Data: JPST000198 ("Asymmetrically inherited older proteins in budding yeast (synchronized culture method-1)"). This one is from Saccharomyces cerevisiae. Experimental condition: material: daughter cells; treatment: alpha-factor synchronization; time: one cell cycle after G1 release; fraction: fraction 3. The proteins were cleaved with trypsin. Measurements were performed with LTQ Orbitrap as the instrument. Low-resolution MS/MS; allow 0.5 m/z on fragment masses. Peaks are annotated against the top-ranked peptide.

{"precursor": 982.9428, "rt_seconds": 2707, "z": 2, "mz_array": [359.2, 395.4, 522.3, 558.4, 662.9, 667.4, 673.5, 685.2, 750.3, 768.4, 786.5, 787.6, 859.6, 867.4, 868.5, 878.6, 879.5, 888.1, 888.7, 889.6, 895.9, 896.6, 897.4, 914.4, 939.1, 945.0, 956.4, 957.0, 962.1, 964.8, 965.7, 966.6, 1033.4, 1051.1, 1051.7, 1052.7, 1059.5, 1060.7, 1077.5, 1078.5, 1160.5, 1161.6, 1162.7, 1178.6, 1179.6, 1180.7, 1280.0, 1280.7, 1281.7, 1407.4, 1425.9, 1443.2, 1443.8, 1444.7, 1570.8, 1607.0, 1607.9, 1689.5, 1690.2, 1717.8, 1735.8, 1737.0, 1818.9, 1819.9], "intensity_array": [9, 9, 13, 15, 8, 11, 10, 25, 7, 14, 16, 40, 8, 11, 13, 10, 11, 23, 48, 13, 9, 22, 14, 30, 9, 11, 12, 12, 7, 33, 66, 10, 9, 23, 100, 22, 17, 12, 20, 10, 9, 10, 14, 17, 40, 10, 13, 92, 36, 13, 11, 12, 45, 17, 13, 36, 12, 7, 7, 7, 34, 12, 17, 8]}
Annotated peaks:
  395.4 y3 +LEK[Label:13C(6)]
  558.4 y4 +Y
  673.5 y5 +D
  787.6 y6 +N
  888.7 y7 +T
  1051.7 y8 +Y
  1179.6 y9 +Q
  1280.7 y10 +T
  1443.8 y11 +Y
  1607.0 y12 +Y
  1735.8 y13 +E
  868.5 y13++
  359.2 b3 +TQE
  522.3 b4 +Y
  685.2 b5 +Y
  786.5 b6 +T
  914.4 b7 +Q
  1077.5 b8 +Y
  1178.6 b9 +T
  1407.4 b11 +ND
  1570.8 b12 +Y
  1162.7 y9-NH3
  1717.8 y13-H2O
  859.6 y13-H2O++
  667.4 b5-H2O
  768.4 b6-H2O
  896.6 b7-H2O
  1059.5 b8-H2O
  1160.5 b9-H2O
  1161.6 b9-NH3 or y9-H2O
  889.6 y7 isotope
  1052.7 y8 isotope
  1060.7 b8-H2O isotope
  1078.5 b8 isotope
  1180.7 y9 isotope
  1281.7 y10 isotope
  1444.7 y11 isotope
  1607.9 y12 isotope
Ranked matches:
  TQEYYTQYTNDYLEK[Label:13C(6)], probability 99%
Modifications: a heavy SILAC label on K15; Formula: C82[13C]6H123N19O32; Share of listed intensity explained: 70%; Backbone bonds with an ion: 11 of 14; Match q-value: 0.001; Protein: Cell division control protein 53 (CDC53, Q12018); Residues: 232-246; Species: Saccharomyces cerevisiae